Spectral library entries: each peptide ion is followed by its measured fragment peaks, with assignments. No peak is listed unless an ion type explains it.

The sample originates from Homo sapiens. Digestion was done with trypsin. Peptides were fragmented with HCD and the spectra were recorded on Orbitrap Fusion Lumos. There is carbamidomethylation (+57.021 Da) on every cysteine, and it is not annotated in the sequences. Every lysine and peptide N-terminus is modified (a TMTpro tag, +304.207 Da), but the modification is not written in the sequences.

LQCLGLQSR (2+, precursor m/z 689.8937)
158.0920/14.9 (y1-NH3);
175.1185/57.0 (y1);
245.1238/13.3 (y2-NH3);
262.1501/14.6 (y2);
305.2137/39.8 (cleaved tag);
390.2085/14.7 (y3);
390.3029/35.4 (a1);
418.2979/77.4 (b1);
546.3565/34.7 (b2);
560.3143/32.7 (y5);
673.3986/23.2 (y6);
678.3920/13.0 (a3);
680.8878/33.7 (parent-H2O^2);
681.3807/23.7 (parent-NH3^2);
706.3865/43.7 (b3);
819.4705/32.2 (b4);
833.4285/43.9 (y7);
876.4922/84.8 (b5);
944.4611/18.9 (y8-NH3);
961.4861/100.0 (y8);
961.5768/13.2 (a6);
989.5760/49.8 (b6);
1117.6337/25.3 (b7)
Confidence: high, 99%

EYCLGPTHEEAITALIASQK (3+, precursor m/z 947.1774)
110.0714/18.9 (immonium H);
451.3206/34.3 (y1);
579.3786/16.6 (y2);
631.8118/17.0 (b8^2);
666.4114/49.2 (y3);
696.3331/28.4 (b9^2);
737.4481/65.4 (y4);
760.8547/55.1 (b10^2);
761.3559/57.4 (b10^2 iso1);
796.3730/91.0 (b11^2);
796.8746/100.0 (b11^2 iso1);
850.5317/36.5 (y5);
852.9147/34.9 (b12^2);
853.4167/48.7 (b12^2 iso1);
894.4343/37.0 (b13-H2O^2);
894.9351/58.7 (b13-H2O^2 iso1);
903.4395/15.5 (b13^2);
903.9411/20.3 (b13^2 iso1);
927.4562/16.3 (b5);
929.9518/28.8 (b14-H2O^2);
930.4529/39.7 (b14-H2O^2 iso1);
938.9572/17.0 (b14^2);
939.4592/37.7 (b14^2 iso1);
963.6155/22.6 (y6);
1034.6530/16.4 (y7);
1125.5581/16.1 (b7);
1135.7001/25.1 (y8)
Confidence: high, 99%